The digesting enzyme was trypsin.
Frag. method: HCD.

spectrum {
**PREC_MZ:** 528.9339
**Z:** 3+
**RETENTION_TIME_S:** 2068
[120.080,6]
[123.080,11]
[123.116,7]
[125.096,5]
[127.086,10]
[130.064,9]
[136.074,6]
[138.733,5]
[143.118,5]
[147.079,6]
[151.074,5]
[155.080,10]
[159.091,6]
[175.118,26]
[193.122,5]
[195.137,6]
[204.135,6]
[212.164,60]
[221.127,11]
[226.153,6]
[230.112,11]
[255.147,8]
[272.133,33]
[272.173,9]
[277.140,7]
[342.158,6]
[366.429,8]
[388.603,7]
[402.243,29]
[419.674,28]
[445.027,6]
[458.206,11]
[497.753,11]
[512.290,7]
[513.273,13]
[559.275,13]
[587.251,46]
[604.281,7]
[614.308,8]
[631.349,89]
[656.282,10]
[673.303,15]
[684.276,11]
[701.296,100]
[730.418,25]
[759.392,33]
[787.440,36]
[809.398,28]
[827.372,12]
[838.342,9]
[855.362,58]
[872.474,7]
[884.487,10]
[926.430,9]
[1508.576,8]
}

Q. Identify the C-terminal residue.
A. That is arginine (R).

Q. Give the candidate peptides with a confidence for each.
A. RDWENPGVTQLNR
Chance of being right: 0.99

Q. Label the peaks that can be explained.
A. 127.086 internal PG-28, 155.080 internal PG, 159.091 immonium W, 175.118 y1, 230.112 internal TQ, 272.133 b2, 402.243 y3, 419.674 b7-17^2, 458.206 b3, 512.290 y4-18, 513.273 y4-17, 587.251 b4, 631.349 y5, 673.303 a5, 684.276 b5-17, 701.296 b5, 730.418 y6, 787.440 y7, 827.372 a7, 838.342 b7-17, 855.362 b7, 884.487 y8

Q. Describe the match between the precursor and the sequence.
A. The calculated value is m/z 528.9341, and the resulting error is -0.4 ppm.